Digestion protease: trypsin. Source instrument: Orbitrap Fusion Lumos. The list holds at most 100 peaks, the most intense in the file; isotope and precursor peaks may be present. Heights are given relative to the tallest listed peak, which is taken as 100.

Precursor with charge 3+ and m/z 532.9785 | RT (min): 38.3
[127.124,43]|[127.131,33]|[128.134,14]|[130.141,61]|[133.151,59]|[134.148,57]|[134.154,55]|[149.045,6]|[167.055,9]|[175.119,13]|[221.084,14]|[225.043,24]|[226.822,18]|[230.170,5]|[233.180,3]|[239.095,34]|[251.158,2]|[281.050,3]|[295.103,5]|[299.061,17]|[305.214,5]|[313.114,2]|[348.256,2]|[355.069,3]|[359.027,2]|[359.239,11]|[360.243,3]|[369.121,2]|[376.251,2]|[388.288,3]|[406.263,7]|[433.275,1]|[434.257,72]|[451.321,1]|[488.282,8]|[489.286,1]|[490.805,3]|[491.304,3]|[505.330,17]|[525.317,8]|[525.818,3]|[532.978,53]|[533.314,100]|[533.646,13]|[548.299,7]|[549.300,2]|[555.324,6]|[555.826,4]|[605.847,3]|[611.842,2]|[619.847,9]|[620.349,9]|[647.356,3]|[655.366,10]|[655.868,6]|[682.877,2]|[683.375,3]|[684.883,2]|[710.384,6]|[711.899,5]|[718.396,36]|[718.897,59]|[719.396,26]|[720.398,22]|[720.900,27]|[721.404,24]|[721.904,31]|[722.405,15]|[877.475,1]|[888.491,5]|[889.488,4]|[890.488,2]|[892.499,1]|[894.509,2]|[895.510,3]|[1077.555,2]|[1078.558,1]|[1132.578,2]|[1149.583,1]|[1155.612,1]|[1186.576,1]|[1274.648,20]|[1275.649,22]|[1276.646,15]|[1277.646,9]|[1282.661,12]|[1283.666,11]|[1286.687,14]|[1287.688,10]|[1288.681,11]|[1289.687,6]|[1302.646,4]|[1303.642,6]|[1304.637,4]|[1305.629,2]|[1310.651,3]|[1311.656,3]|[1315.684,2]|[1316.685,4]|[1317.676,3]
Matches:
* [TMTpro]-AGDK[TMTpro]EEAIR (fairly high)
Mods: a TMTpro tag on the N-terminus and a TMTpro tag on K4
Elemental formula: C56[13C]14H119N15[15N]4O22
Calculated mass: 1595.9128 Da
Mass error: +0.5 ppm
Backbone bonds with an ion: 8 of 8
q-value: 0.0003
Residues whose order the peaks leave open: none
Ion assignments: [(175.119, "y1"), (359.239, "y3"), (488.282, "y4"), (525.317, "y6^2+"), (376.251, "b1"), (433.275, "b2"), (548.299, "b3"), (490.805, "b4^2+"), (555.324, "b5^2+"), (619.847, "b6^2+"), (655.366, "b7^2+"), (348.256, "a1"), (532.978, "p^3+"), (305.214, "tag ion"), (127.124, "reporter ion"), (127.131, "reporter ion"), (128.134, "reporter ion"), (130.141, "reporter ion"), (133.151, "reporter ion"), (134.148, "reporter ion"), (134.154, "reporter ion"), (360.243, "y3 iso1"), (489.286, "y4 iso1"), (491.304, "b4^2+ iso1"), (525.818, "y6^2+ iso1"), (533.314, "p^3+ iso1"), (533.646, "p^3+ iso2"), (549.300, "b3 iso1"), (555.826, "b5^2+ iso1"), (620.349, "b6^2+ iso1"), (655.868, "b7^2+ iso1")]